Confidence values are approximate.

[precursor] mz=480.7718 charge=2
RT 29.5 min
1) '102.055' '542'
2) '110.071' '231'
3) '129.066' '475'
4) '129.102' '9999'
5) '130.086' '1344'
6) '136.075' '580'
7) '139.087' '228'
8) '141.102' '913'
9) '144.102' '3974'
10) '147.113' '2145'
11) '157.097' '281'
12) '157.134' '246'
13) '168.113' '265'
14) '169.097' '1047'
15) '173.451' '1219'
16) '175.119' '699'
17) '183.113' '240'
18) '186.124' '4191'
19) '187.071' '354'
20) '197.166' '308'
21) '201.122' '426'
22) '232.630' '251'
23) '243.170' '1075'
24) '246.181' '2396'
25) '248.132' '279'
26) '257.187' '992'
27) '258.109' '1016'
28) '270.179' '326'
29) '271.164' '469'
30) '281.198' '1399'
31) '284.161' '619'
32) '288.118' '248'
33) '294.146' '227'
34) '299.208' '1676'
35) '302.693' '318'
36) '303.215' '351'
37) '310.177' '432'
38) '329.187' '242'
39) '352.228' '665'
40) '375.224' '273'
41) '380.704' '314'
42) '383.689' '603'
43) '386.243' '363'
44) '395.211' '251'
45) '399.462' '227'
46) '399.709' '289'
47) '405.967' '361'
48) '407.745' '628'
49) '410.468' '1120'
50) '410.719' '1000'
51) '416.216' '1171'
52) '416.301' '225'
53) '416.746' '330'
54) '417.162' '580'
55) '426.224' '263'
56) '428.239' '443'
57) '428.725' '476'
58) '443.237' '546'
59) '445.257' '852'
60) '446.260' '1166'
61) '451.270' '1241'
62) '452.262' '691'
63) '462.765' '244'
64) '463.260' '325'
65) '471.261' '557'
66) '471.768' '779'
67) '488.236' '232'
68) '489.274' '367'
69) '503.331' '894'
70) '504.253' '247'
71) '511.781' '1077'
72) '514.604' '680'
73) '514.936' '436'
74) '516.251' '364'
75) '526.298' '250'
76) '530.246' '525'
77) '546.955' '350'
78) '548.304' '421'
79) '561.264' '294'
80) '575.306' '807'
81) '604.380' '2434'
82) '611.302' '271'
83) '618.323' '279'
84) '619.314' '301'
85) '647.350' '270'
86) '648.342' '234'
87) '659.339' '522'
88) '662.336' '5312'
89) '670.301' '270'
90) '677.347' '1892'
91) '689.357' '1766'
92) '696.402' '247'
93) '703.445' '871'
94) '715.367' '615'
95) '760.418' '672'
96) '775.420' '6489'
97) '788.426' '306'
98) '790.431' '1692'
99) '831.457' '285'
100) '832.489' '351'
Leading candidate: GKLSEAEVK
Assignment confidence: 99%
Intensity explained: 47%
Bonds covered: 8 of 8
From protein: Signal recognition particle protein (ffh, C0D9Z5)
Taxon: [Clostridium] asparagiforme
Peak assignments:
- imm(E), 102.055
- y1-H2O, 129.102
- y1-NH3, 130.086
- y1, 147.113
- b2-H2O, 168.113
- b2-NH3, 169.097
- b2, 186.124
- y2, 246.181
- b3-H2O, 281.198
- internal SEA, 288.118
- b3, 299.208
- y3, 375.224
- b4, 386.243
- internal SEAE, 417.162
- y4, 446.260
- y8++, 452.262
- prec-H2O++, 471.768
- y5, 575.306
- y6, 662.336
- b7, 715.367
- y7, 775.420

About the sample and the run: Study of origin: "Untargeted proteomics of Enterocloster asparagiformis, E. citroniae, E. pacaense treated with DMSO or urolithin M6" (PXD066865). Recorded for this sample: material: cell lysate; treatment: vehicle (DMSO); time: 4 h. Digestion enzyme: trypsin. The instrument was Orbitrap Fusion.